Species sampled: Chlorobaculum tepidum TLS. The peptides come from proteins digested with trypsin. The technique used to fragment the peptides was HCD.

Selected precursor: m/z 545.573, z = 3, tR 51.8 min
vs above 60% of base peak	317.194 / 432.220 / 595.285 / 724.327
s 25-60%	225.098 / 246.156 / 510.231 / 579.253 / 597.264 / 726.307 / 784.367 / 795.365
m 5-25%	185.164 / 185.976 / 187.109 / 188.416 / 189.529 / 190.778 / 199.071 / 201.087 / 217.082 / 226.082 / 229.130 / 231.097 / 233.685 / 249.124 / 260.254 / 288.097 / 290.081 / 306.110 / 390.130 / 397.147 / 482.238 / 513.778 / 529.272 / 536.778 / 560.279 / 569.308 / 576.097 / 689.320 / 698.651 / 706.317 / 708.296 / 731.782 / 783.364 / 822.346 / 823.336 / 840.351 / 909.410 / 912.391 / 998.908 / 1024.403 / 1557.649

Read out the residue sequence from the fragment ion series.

Precursor (3+) at m/z 545.573: neutral mass 1633.697 Da.

y series (read from the C-terminus; start 19.018, water plus a proton):
y2 246.156: +227.138 = possibly A + R, or L/I + N, or Q + V (order not shown)
y3 317.194: +71.038 = A
y4 432.220: +115.026 = D
y5 595.285: +163.065 = Y
y6 724.327: +129.042 = E
y7 795.365: +71.038 = A
y8 909.410: +114.045 = N
From: last y ion; to: whole peptide (MH+); difference: 725.29 = a gap, left open

b fragments, read from the N-terminus, starting with one proton (1.007):
b2 225.098: +224.091 = possibly H + S (order not shown)
b4 397.147: +172.049 = possibly D + G (order not shown)
b5 510.231: +113.084 = L/I
b6 597.264: +87.033 = S
b7 726.307: +129.043 = E
b8 840.351: +114.044 = N

These singly charged ions give only part of the sequence: <224.091><172.049>LSENAEYDA<227.138>. L is written for L/I.

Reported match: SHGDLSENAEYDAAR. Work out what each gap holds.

The gap of 224.091 is SH, calculated 224.091.
The gap of 172.049 is GD, calculated 172.048.
The gap of 227.138 is AR, calculated 227.138.
Total: 1633.697 Da calculated, 1633.697 Da from the precursor.

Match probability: 0.99
Explained peaks:
m/z 595.285: y5
m/z 432.220: y4
m/z 724.327: y6
m/z 317.194: y3
m/z 510.231: b5
m/z 225.098: b2
m/z 726.307: b7
m/z 246.156: y2
m/z 579.253: b6-H2O
m/z 795.365: y7
m/z 597.264: b6
m/z 840.351: b8
m/z 397.147: b4
m/z 706.317: y6-H2O
m/z 482.238: a5
m/z 909.410: y8
m/z 822.346: b8-H2O
m/z 199.071: SE-H2O internal
m/z 708.296: b7-H2O
m/z 229.130: y2-NH3
m/z 201.087: AE internal
m/z 217.082: SE internal